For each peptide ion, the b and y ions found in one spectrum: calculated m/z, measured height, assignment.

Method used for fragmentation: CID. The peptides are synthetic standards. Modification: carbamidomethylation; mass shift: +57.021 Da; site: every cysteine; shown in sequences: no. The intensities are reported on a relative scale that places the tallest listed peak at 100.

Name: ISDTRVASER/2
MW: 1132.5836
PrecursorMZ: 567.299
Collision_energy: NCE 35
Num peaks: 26
175.119 4 y1
201.123 1 b2
281.153 1 y5 2+
287.153 1 b5 2+
304.162 1 y2
316.150 1 b3
359.204 1 y6 2+
372.206 1 b7 2+
391.194 2 y3
409.728 100 y7 2+
415.722 1 b8 2+
417.198 1 b4
462.231 4 y4
467.241 4 y8 2+
480.243 1 b9 2+
510.757 1 y9 2+
561.299 3 y5
573.299 1 b5
672.367 1 b6
717.400 1 y6
743.405 1 b7
818.448 1 y7
830.437 1 b8
933.475 1 y8
959.479 9 b9
1020.507 1 y9

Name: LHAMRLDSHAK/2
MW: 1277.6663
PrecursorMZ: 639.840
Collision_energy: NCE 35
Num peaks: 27
218.150 7 y2
251.150 17 b2
279.138 1 y5 2+
305.168 1 b5 2+
322.187 6 b3
355.209 4 y3
419.224 1 b7 2+
442.241 53 y4
453.228 2 b4
462.740 1 b8 2+
479.250 1 y8 2+
514.769 8 y9 2+
531.269 52 b9 2+
557.268 11 y5
566.788 100 b10 2+
583.298 16 y10 2+
609.329 9 b5
670.352 3 y6
722.413 4 b6
826.453 3 y7
837.440 99 b7
924.472 8 b8
957.493 6 y8
1028.531 26 y9
1061.531 22 b9
1132.568 11 b10
1165.589 1 y10

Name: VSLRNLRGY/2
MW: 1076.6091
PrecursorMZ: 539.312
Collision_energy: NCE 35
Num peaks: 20
182.081 12 y1
187.108 5 b2
239.103 13 y2
300.192 1 b3
342.214 2 b6 2+
389.720 5 y6 2+
395.204 12 y3
420.264 100 b7 2+
446.262 18 y7 2+
448.775 64 b8 2+
456.293 14 b4
489.778 10 y8 2+
508.288 24 y4
570.336 12 b5
622.331 40 y5
683.420 19 b6
778.432 1 y6
839.521 1 b7
896.542 10 b8
978.548 1 y8

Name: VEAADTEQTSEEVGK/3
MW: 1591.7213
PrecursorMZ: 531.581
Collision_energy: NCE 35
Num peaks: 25
204.134 4 y2
229.118 38 b2
300.155 9 b3
303.203 2 y3
324.664 2 y6 2+
371.193 5 b4
375.187 6 y7 2+
432.245 8 y4
439.217 27 y8 2+
486.219 59 b5
554.262 3 y10 2+
561.288 5 y5
587.267 7 b6
611.775 5 y11 2+
647.294 10 y12 2+
648.320 9 y6
682.812 100 y13 2+
716.310 23 b7
747.334 12 y14 2+
749.368 20 y7
844.368 6 b8
877.426 7 y8
945.416 1 b9
1161.491 1 b11
1290.533 1 b12

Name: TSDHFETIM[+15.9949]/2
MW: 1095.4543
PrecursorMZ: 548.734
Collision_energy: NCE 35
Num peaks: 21
166.053 29 y1
189.087 1 b2
221.090 1 b4 2+
279.137 12 y2
304.114 1 b3
359.146 1 b6 2+
380.185 12 y3
397.181 1 y6 2+
409.669 1 b7 2+
441.173 3 b4
454.695 1 y7 2+
466.211 3 b8 2+
509.228 3 y4
588.241 3 b5
656.296 2 y5
717.284 22 b6
793.355 1 y6
818.332 15 b7
908.382 2 y7
931.416 100 b8
995.414 1 y8

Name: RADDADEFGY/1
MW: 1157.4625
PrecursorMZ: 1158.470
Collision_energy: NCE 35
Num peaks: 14
343.172 12 b3
386.171 3 y3
458.199 55 b4
515.214 1 y4
529.237 5 b5
630.241 1 y5
644.263 100 b6
701.278 1 y6
773.306 24 b7
816.305 1 y7
920.374 6 b8
931.332 1 y8
977.396 10 b9
1002.369 1 y9